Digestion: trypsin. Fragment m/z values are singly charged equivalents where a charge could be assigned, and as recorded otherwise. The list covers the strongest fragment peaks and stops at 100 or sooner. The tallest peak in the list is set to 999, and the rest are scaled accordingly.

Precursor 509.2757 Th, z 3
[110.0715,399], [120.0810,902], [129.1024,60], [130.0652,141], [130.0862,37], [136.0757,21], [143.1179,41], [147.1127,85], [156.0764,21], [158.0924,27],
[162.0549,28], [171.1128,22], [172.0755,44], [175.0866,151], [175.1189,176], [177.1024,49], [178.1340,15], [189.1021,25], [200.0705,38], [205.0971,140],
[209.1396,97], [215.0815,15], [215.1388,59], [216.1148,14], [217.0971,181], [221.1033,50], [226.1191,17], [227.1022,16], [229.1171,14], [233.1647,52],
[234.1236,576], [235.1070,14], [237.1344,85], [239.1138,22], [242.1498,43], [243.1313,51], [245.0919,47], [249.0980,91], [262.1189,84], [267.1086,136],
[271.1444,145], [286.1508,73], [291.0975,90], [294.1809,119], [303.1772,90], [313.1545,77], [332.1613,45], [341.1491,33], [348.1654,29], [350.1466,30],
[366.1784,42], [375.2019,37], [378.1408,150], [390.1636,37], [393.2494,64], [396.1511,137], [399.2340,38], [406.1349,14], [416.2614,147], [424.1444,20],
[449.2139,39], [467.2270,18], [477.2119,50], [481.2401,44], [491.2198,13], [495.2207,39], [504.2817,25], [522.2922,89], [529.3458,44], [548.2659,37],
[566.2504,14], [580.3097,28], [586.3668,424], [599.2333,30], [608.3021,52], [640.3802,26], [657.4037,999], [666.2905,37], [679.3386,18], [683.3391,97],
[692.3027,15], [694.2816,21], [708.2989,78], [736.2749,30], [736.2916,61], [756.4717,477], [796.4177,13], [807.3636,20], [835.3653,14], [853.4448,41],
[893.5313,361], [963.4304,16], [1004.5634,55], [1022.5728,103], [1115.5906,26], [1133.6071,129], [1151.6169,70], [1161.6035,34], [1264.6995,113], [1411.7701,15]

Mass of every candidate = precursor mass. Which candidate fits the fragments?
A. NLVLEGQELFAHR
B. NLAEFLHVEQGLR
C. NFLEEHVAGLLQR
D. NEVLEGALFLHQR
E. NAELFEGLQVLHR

NFLEEHVAGLLQR, candidate C. In terms of matched b and y ions, the counts are 2 for A, 2 for B, 14 for C, 3 for D and 2 for E.

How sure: 99%
Fragment assignments:
175.1189 y1
303.1772 y2
416.2614 y3
529.3458 y4
586.3668 y5
657.4037 y6
756.4717 y7
893.5313 y8
1022.5728 y9
1151.6169 y10
1264.6995 y11
1411.7701 y12
262.1189 b2
375.2019 b3
158.0924 y1-NH3
286.1508 y2-NH3
399.2340 y3-NH3
640.3802 y6-NH3
1004.5634 y9-H2O
1133.6071 y10-H2O
245.0919 b2-NH3
234.1236 a2
143.1179 internal-VA-CO
171.1128 internal-VA
209.1396 internal-HV-CO
237.1344 internal-HV
239.1138 internal-EH-CO
242.1498 internal-LQ
249.0980 internal-EH-H2O
267.1086 internal-EH
348.1654 internal-EHV-H2O
366.1784 internal-EHV
378.1408 internal-EEH-H2O
396.1511 internal-EEH
495.2207 internal-EEHV
110.0715 H immonium
120.0810 F immonium